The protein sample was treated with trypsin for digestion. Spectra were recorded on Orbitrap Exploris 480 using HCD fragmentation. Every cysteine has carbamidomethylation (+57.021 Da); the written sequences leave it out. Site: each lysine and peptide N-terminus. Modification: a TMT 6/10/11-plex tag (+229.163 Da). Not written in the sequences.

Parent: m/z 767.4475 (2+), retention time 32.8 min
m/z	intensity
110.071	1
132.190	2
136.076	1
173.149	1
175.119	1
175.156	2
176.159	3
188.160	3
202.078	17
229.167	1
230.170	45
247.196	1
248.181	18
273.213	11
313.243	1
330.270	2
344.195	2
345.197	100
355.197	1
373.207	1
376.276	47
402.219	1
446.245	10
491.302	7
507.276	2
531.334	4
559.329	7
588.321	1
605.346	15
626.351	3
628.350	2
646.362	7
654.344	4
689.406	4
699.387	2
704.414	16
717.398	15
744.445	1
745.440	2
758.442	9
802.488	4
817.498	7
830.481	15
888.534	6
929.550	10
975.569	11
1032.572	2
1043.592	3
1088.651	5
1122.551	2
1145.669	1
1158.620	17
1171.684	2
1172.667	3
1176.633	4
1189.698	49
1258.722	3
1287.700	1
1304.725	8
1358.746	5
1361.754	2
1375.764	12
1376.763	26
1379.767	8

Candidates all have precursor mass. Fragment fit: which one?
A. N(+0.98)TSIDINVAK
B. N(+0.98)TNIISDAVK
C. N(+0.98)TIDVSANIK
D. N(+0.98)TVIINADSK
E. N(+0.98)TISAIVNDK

Answer: E (N(+0.98)TISAIVNDK). b and y ions with a match: 8 for A, 6 for B, 8 for C, 6 for D and 18 for E.

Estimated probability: 99%
Peaks accounted for:
345.20 b1+
1189.70 y9+
376.28 y1+
230.17 intact tag
1158.62 b9+
704.41 y4+
605.35 y3+
717.40 b5+
830.48 b6+
975.57 y7+
929.55 b7+
446.25 b2+
758.44 p-H2O++
491.30 y2+
559.33 b3+
646.36 b4+
817.50 y5+
888.53 y6+
1088.65 y8+
802.49 a6+
689.41 a5+
531.33 a3+
1043.59 b8+
1172.67 y9-NH3+
699.39 b5-H2O+
628.35 b4-H2O+
1171.68 y9-H2O+
588.32 y3-NH3+
373.21 int. TISA